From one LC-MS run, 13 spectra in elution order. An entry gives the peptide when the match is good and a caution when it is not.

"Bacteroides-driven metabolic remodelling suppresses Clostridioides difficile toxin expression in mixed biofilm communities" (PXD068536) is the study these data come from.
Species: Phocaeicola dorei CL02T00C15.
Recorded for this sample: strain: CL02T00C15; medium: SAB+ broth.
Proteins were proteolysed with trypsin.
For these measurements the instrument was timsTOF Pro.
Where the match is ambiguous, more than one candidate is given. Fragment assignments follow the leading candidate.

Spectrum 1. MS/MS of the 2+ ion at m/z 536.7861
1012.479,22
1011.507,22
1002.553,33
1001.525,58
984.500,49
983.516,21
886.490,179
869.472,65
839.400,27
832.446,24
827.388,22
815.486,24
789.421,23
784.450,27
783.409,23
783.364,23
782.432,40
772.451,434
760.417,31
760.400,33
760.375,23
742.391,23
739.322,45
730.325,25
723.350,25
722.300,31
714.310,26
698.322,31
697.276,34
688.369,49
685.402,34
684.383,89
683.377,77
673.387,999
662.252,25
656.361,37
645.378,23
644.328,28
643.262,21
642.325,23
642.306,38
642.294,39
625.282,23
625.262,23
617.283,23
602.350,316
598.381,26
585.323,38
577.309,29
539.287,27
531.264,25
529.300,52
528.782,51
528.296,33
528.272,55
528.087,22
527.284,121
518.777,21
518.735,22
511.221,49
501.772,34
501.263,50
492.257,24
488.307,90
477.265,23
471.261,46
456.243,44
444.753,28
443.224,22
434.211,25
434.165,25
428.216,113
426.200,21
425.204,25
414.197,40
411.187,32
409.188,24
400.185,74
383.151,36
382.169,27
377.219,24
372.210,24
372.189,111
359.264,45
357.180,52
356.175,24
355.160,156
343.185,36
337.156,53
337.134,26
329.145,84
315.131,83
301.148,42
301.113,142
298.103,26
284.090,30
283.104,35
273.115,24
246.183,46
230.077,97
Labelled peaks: 246.18 [y2 +VK], 359.26 [y3 +L], 488.31 [y4 +E], 602.35 [y5 +N], 673.39 [y6 +A], 772.45 [y7 +V], 886.49 [y8 +N], 1001.53 [y9 +N[+0.9840]], 501.26 [y9^2+], 301.11 [b3 +AN[+0.9840]N], 400.19 [b4 +V], 714.31 [b7 +ANE], 827.39 [b8 +L], 585.32 [y5-17], 656.36 [y6-17], 869.47 [y8-17], 983.52 [y9-18], 984.50 [y9-17], 492.26 [y9-18^2+], 283.10 [b3-18], 284.09 [b3-17], 382.17 [b4-18], 383.15 [b4-17], 697.28 [b7-17], 273.12 [a3], 372.19 [a4], 528.27 [prec-17^2+], 230.08 [N[+0.9840]N internal], 315.13 [ANE internal], 329.15 [N[+0.9840]NV internal], 414.20 [VANE internal], 428.22 [ANEL internal], 456.24 [NELV internal]
Peptide matches:
1. AN[+0.9840]NVANELVK, 95%
Mods: deamidation on N2
Elemental formula: C45H77N13O17
Monoisotopic mass: 1071.5560 Da
Precursor mass error: +1.5 ppm
Bonds covered: 8 of 9

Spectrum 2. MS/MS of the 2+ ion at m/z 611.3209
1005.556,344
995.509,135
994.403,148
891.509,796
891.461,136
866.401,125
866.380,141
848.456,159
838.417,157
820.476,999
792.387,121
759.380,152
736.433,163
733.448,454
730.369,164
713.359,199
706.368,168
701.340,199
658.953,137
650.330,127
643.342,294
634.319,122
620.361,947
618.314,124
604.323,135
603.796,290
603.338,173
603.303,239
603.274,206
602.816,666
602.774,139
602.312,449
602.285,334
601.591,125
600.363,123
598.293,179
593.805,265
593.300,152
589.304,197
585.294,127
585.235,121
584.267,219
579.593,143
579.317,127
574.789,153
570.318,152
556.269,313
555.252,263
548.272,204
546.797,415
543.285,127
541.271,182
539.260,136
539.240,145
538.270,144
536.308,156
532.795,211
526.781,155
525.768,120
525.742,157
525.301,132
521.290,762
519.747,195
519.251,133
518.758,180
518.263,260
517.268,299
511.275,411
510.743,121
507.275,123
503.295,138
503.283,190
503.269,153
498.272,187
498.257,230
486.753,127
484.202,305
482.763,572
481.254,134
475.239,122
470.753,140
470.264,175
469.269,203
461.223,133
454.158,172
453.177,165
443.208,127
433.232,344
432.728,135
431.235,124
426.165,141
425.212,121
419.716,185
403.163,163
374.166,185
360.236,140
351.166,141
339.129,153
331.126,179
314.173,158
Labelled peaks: 521.29 [y5], 620.36 [y6 +V], 733.45 [y7 +L], 820.48 [y8 +S], 891.51 [y9 +A], 1005.56 [y10 +N], 503.28 [y10^2+], 331.13 [b3 +TN[+0.9840]N], 602.29 [b6 +ASL], 701.34 [b7 +V], 603.34 [y6-17], 584.27 [b6-18], 602.31 [prec-18^2+], 602.82 [prec-17^2+]
Peptide matches:
1. TN[+0.9840]NASLVSSSIK, 95%
Mods: deamidation on N2
Elemental formula: C50H88N14O21
Monoisotopic mass: 1220.6248 Da
Precursor mass error: +2.0 ppm
Bonds covered: 6 of 11

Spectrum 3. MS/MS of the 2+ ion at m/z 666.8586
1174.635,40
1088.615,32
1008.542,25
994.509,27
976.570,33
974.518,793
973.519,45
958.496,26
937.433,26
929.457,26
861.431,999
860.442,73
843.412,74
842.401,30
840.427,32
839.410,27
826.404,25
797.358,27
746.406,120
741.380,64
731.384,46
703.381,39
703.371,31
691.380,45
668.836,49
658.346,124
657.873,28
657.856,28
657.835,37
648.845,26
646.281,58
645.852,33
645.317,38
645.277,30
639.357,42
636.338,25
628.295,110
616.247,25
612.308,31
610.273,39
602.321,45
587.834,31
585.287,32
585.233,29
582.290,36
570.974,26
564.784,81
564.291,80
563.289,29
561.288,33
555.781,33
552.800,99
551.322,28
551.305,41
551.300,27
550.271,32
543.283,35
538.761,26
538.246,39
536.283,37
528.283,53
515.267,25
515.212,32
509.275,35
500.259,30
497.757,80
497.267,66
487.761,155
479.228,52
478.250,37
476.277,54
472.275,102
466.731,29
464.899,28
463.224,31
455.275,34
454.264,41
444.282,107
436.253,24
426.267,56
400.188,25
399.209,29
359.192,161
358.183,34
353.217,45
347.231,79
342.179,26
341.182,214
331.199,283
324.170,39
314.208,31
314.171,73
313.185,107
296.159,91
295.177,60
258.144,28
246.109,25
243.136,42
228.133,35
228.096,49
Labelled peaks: 347.23 [y3 +LSK], 476.28 [y4 +E], 746.41 [y7 +GNV], 861.43 [y8 +N[+0.9840]], 974.52 [y9 +I], 487.76 [y9^2+], 1174.64 [y11 +SI], 246.11 [b3 +GTS], 359.19 [b4 +I], 472.28 [b5 +I], 843.41 [y8-18], 228.10 [b3-18], 341.18 [b4-18], 454.26 [b5-18], 331.20 [a4], 444.28 [a5], 657.86 [prec-18^2+], 658.35 [prec-17^2+], 243.14 [EL internal], 314.21 [SII internal]
Peptide matches:
1. GTSIIN[+0.9840]GNVELSK, 99%
Mods: deamidation on N6
Elemental formula: C56H97N15O22
Monoisotopic mass: 1331.6933 Da
Precursor mass error: +7.0 ppm
Bonds covered: 7 of 12

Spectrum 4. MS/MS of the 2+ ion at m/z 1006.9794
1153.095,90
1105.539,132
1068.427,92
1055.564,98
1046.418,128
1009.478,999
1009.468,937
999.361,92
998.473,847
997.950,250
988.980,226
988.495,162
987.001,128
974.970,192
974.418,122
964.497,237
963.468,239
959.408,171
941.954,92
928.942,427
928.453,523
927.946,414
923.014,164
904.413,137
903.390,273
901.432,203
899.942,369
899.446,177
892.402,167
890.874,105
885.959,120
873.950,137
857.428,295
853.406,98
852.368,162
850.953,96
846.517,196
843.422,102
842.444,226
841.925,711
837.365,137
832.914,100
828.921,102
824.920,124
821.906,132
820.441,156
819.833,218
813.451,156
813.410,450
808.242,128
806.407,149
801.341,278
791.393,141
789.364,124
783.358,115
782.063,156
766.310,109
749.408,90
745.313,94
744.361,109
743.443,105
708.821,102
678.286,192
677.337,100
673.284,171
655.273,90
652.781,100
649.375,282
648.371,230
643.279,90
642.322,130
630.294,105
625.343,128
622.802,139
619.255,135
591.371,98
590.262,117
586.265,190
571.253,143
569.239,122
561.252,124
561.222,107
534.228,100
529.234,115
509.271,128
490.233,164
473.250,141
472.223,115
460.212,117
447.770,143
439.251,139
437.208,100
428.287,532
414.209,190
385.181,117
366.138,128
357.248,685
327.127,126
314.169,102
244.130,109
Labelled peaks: 357.25 [y3 +PIK], 428.29 [y4 +A], 648.37 [y6 +GY], 749.41 [y7 +T], 820.44 [y8 +A], 813.41 [y16^2+], 841.93 [y17^2+ +G], 899.45 [y18^2+ +N[+0.9840]], 927.95 [y19^2+ +G], 963.47 [y20^2+ +A], 673.28 [b8], 801.34 [b9 +Q], 959.41 [b11 +TG], 1046.42 [b12 +S], 832.91 [y17-18^2+], 655.27 [b8-18], 998.47 [prec-17^2+], 327.13 [GN[+0.9840]GP internal], 899.94 [y18^2+ isotope], 928.45 [y19^2+ isotope]
Peptide matches:
1. SAGN[+0.9840]GPTSQTGSFATGYAPIK, 95%
Mods: deamidation on N4
Elemental formula: C87H133N23O32
Monoisotopic mass: 2011.9487 Da
Precursor mass error: -2.2 ppm
Bonds covered: 14 of 20

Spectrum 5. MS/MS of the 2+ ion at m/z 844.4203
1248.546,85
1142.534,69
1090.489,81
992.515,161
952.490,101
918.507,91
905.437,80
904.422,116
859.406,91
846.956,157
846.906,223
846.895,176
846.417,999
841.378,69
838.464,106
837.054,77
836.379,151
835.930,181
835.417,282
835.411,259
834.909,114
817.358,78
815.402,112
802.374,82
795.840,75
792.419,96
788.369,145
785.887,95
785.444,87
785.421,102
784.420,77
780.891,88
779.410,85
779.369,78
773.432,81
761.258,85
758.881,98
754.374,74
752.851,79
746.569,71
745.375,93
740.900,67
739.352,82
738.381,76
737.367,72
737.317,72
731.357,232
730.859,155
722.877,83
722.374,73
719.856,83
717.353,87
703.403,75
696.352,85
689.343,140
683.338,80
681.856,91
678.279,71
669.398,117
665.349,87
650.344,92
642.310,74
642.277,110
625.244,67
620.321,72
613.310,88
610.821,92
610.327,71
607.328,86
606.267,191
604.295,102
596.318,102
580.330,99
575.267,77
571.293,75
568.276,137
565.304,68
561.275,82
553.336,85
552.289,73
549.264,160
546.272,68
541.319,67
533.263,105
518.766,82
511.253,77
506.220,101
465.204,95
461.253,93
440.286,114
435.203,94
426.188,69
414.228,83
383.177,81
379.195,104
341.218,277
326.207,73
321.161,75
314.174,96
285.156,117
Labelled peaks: 435.20 [y3 +EMR], 606.27 [y5 +GN], 904.42 [y8 +GQL], 1090.49 [y10 +AN[+0.9840]], 1248.55 [y12 +TG], 730.86 [y14^2+ +LV], 341.22 [b3 +NIL], 440.29 [b4 +V], 669.40 [b7 +TGA], 784.42 [b8 +N[+0.9840]], 952.49 [b10-17], 835.42 [prec-18^2+], 731.36 [y14^2+ isotope]
Peptide matches:
1. NILVTGAN[+0.9840]GQLGNEMR, 98%
Mods: deamidation on N8
Elemental formula: C69H118N22O25S
Monoisotopic mass: 1686.8359 Da
Precursor mass error: -5.8 ppm
Bonds covered: 8 of 15

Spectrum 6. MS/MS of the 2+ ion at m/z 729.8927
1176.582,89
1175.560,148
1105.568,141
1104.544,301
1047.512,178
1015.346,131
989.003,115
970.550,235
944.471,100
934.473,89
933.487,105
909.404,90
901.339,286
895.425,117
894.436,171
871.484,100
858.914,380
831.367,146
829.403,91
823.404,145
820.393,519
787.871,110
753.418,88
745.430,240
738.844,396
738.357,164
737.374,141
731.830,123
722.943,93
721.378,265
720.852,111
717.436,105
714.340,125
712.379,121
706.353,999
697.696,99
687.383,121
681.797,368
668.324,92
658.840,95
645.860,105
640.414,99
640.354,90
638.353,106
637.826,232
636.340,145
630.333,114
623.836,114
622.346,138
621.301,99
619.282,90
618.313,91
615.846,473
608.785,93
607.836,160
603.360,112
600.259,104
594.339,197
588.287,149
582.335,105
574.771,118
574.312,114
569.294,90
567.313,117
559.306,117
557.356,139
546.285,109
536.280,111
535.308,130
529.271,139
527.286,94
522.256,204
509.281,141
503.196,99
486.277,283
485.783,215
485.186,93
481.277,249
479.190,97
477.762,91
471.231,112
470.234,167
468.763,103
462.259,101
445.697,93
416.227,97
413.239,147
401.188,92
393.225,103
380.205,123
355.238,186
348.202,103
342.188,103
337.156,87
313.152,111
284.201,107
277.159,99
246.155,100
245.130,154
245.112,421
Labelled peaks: 246.16 [y2 +AR], 393.23 [y3 +F], 706.35 [y6 +PSE], 820.39 [y7 +N], 933.49 [y8 +L], 1047.51 [y9 +N], 1104.54 [y10 +G], 1175.56 [y11 +A], 588.29 [y11^2+], 637.83 [y12^2+ +V], 284.20 [b3 +ALV], 355.24 [b4 +A], 753.42 [b8], 509.28 [b6-17], 622.35 [b7-17], 721.38 [prec-17^2+]
Peptide matches:
1. ALVAGNLNPSEFAR, 99%
Mods: none
Elemental formula: C64H103N19O20
Monoisotopic mass: 1457.7627 Da
Precursor mass error: +5.6 ppm
Bonds covered: 9 of 13

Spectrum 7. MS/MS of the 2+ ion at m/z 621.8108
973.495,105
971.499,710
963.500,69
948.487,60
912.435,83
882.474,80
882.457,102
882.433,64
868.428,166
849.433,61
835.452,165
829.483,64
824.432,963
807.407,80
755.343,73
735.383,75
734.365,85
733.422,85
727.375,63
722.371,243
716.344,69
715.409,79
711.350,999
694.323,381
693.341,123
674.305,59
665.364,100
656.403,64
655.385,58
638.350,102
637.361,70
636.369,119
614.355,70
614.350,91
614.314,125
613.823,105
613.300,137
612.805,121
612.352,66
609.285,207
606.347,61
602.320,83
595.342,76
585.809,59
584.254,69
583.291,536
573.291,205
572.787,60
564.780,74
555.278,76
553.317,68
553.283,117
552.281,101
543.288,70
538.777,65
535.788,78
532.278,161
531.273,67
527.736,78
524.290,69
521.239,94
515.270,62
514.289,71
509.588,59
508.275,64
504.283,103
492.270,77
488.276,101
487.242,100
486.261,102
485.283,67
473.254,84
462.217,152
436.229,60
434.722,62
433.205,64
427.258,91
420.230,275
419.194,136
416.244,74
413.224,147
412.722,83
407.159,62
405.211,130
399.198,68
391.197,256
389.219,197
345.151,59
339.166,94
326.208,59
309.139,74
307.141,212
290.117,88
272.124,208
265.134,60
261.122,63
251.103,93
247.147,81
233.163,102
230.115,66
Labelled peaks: 462.22 [y4], 609.29 [y5 +F], 722.37 [y6 +L], 835.45 [y7 +L], 963.50 [y8 +Q], 407.16 [b3 +DYQ], 473.25 [y8-18^2+], 555.28 [y9-17^2+], 251.10 [a2]
Peptide matches:
1. DYQLLFGEEK isolated at M+1, 80%

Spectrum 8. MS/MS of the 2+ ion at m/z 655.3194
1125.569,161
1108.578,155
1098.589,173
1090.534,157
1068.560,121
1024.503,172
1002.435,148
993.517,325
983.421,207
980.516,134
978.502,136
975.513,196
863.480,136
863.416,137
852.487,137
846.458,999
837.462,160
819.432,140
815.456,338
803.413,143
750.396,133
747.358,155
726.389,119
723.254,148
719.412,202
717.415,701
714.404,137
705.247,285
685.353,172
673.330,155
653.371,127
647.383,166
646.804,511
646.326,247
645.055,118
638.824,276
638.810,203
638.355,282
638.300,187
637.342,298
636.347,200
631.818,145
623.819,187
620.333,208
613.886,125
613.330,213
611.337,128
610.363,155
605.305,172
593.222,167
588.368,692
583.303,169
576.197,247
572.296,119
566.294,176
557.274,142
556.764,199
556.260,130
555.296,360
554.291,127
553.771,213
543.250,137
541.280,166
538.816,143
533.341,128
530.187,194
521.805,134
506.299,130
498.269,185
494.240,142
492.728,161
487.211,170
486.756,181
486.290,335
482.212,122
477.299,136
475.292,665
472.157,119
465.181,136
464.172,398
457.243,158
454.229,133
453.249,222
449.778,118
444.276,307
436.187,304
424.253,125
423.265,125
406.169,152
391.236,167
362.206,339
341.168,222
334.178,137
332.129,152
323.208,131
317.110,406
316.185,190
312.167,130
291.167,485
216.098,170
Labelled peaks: 291.17 [y3 +SGK], 362.21 [y4 +A], 475.29 [y5 +L], 588.37 [y6 +L], 717.42 [y7 +E], 846.46 [y8 +E], 993.52 [y9 +F], 554.29 [y10^2+ +N], 317.11 [b3 +DSN], 464.17 [b4 +F], 593.22 [b5 +E], 975.51 [y9-18], 1090.53 [y10-17], 576.20 [b5-17], 705.25 [b6-17], 1002.44 [b9-17], 646.80 [prec-17^2+], 216.10 [ASG internal]
Peptide matches:
1. DSNFEELLASGK, 99%
Mods: none
Elemental formula: C56H88N14O22
Monoisotopic mass: 1308.6198 Da
Precursor mass error: +3.4 ppm
Bonds covered: 8 of 11

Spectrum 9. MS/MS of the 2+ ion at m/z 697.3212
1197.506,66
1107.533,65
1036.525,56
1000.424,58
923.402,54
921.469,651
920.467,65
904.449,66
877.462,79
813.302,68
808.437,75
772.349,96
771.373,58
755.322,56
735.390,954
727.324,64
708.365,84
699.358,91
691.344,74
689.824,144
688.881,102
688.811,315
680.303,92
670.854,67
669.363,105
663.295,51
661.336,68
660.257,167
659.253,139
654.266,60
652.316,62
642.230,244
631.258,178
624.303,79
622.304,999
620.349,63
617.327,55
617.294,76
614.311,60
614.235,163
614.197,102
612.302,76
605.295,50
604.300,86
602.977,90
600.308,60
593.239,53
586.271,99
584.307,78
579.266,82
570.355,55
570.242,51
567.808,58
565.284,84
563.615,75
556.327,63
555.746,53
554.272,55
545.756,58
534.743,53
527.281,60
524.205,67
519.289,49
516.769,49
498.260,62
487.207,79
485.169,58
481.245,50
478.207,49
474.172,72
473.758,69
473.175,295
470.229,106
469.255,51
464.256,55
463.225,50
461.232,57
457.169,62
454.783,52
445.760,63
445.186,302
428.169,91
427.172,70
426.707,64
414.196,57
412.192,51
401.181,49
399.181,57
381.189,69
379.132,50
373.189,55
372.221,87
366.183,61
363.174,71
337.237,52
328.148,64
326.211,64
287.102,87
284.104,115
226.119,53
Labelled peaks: 565.28 [y5], 622.30 [y6 +G], 735.39 [y7 +I], 921.47 [y8 +W], 461.23 [y8^2+], 1107.53 [y9 +W], 554.27 [y9^2+], 287.10 [b3 +N[+0.9840]GN], 473.18 [b4 +W], 659.25 [b5 +W], 772.35 [b6 +I], 604.30 [y6-18], 904.45 [y8-17], 545.76 [y9-17^2+], 642.23 [b5-17], 755.32 [b6-17], 445.19 [a4], 631.26 [a5], 688.81 [prec-17^2+], 487.21 [NWW internal]
Peptide matches:
1. N[+0.9840]GNWWIGTTDTK, 60%
2. NGN[+0.9840]WWIGTTDTK, 10%
The doubt is over which residue is modified.

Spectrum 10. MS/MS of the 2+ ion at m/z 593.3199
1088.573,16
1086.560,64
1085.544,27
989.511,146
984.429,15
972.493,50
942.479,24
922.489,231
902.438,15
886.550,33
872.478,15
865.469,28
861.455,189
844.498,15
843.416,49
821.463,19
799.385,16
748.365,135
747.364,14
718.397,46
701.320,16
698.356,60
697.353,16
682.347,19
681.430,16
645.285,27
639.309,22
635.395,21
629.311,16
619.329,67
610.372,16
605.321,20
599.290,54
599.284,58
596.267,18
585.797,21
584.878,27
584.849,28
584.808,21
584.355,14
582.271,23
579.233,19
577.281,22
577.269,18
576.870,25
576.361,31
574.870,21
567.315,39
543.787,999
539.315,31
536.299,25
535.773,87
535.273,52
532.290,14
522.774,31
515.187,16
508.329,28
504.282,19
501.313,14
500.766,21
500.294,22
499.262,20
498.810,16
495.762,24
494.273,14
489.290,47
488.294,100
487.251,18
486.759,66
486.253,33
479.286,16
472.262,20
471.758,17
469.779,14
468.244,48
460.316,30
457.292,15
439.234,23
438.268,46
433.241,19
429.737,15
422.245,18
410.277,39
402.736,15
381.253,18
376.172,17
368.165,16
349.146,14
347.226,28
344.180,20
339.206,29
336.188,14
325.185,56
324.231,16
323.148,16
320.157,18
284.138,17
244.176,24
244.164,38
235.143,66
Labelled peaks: 347.23 [y3 +SLK], 460.32 [y4 +L], 718.40 [y6 +EE], 865.47 [y7 +F], 433.24 [y7^2+], 922.49 [y8 +G], 1085.54 [y9 +Y], 320.16 [b3 +VYG], 596.27 [b5 +FE], 235.14 [a2]
Peptide matches:
1. VYGFEELSLK isolated at M+1, 85%
Mods: none
Elemental formula: C56H85N11O17
Monoisotopic mass: 1183.6125 Da
Bonds covered: 7 of 9

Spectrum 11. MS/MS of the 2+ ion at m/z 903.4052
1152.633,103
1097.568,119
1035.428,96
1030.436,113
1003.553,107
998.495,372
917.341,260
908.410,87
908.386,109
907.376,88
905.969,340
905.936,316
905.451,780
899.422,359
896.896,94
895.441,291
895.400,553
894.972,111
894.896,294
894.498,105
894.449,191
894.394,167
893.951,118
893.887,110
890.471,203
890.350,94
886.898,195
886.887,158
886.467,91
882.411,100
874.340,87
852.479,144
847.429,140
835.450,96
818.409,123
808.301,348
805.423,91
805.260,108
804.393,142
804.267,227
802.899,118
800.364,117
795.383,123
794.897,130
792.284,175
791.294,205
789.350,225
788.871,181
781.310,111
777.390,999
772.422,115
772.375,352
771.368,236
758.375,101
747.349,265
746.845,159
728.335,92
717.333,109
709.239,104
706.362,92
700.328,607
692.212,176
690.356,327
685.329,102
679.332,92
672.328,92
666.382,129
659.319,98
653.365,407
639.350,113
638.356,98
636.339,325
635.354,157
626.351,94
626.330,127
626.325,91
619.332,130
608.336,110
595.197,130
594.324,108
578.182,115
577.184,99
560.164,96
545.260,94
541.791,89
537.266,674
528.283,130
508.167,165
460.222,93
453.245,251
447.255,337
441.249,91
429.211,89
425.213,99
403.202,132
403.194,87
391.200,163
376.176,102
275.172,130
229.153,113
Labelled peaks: 275.17 [y2 +QK], 537.27 [y4 +FD], 700.33 [y5 +Y], 771.37 [y6 +A], 899.42 [y7 +Q], 998.50 [y8 +V], 1097.57 [y9 +V], 508.17 [b4], 595.20 [b5 +S], 709.24 [b6 +N], 808.30 [b7 +V], 907.38 [b8 +V], 1035.43 [b9 +Q], 882.41 [y7-17], 577.18 [b5-18], 692.21 [b6-17], 791.29 [b7-17], 890.35 [b8-17], 894.39 [prec-18^2+], 894.90 [prec-17^2+], 895.40 [prec-17^2+ isotope]
Peptide matches:
1. N[+0.9840]DYNSNVVQAYFDQK, 55%
2. NDYN[+0.9840]SNVVQAYFDQK, 45%
The doubt is over which residue is modified.

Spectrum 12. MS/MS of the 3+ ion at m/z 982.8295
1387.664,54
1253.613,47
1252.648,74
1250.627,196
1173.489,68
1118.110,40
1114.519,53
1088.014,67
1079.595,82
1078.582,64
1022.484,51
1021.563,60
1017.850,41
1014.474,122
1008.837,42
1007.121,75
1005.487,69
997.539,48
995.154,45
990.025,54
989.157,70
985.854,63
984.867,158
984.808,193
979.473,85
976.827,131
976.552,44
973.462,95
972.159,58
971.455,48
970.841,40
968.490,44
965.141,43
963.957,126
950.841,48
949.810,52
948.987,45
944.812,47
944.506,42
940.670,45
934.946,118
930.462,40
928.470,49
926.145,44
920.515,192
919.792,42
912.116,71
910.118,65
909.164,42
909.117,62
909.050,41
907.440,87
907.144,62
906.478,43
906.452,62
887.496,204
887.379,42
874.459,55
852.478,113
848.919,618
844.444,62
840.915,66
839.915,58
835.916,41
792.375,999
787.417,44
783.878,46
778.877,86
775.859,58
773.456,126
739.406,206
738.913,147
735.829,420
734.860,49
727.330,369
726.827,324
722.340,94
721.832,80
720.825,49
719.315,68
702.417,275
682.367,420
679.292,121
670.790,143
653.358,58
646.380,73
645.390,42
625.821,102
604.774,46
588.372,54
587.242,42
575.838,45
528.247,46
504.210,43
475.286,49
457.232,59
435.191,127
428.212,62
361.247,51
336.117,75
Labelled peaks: 361.25 [y3 +TIK], 475.29 [y4 +N], 588.37 [y5 +L], 645.39 [y6 +G], 702.42 [y7 +G], 773.46 [y8 +A], 920.52 [y9 +F], 1021.56 [y10 +T], 1078.58 [y11 +G], 336.12 [b3 +N[+0.9840]GY], 435.19 [b4 +V], 1173.49 [b11], 587.24 [b11^2+], 679.29 [b13^2+ +PS], 735.83 [b14^2+ +L], 792.38 [b15^2+ +I], 848.92 [b16^2+ +I], 504.21 [b5-18], 670.79 [b13-17^2+], 726.83 [b14-18^2+], 727.33 [b14-17^2+], 839.92 [b16-18^2+], 976.83 [prec-17^3+]
Peptide matches:
1. N[+0.9840]GYVSGTNHQNPSLIINGGTFAGGLNTIK isolated at M+1, 90%
Mods: deamidation on N1
Elemental formula: C128H201N37O43
Monoisotopic mass: 2944.4679 Da
Bonds covered: 16 of 28

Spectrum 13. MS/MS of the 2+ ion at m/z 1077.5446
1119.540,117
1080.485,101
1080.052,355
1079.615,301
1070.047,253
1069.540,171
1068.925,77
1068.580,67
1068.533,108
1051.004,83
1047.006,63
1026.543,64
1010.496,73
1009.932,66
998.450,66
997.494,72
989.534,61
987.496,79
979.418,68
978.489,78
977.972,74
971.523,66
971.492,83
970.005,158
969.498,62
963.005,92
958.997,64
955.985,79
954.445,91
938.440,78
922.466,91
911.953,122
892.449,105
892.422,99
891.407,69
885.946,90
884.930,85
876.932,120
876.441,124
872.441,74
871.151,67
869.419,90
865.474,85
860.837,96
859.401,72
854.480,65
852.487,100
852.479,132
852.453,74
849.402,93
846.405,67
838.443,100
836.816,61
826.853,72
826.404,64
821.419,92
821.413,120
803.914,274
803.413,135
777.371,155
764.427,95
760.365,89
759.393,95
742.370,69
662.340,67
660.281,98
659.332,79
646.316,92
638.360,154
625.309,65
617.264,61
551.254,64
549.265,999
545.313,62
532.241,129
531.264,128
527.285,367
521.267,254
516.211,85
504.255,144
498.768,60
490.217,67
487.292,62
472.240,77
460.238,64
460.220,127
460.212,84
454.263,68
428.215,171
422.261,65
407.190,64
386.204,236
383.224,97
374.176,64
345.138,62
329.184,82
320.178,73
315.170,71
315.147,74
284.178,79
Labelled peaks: 662.34 [y6], 777.37 [y7 +N[+0.9840]], 891.41 [y8 +N], 1119.54 [y10 +EV], 803.41 [y14^2+], 884.93 [y15^2+ +Y], 315.17 [b3 +SLN], 386.20 [b4 +A], 549.27 [b5 +Y], 646.32 [b6 +P], 759.39 [b7 +I], 922.47 [b8 +Y], 551.25 [y10-18^2+], 876.44 [y15-17^2+], 911.95 [y16-17^2+], 531.26 [b5-18], 532.24 [b5-17], 742.37 [b7-17], 521.27 [a5], 1068.53 [prec-18^2+], 487.29 [PIYI internal]
Peptide matches:
1. SLNAYPIYIEVNN[+0.9840]GTDLTR, 95%
Mods: deamidation on N13
Elemental formula: C95H148N24O33
Monoisotopic mass: 2153.0641 Da
Precursor mass error: +4.9 ppm
Bonds covered: 10 of 18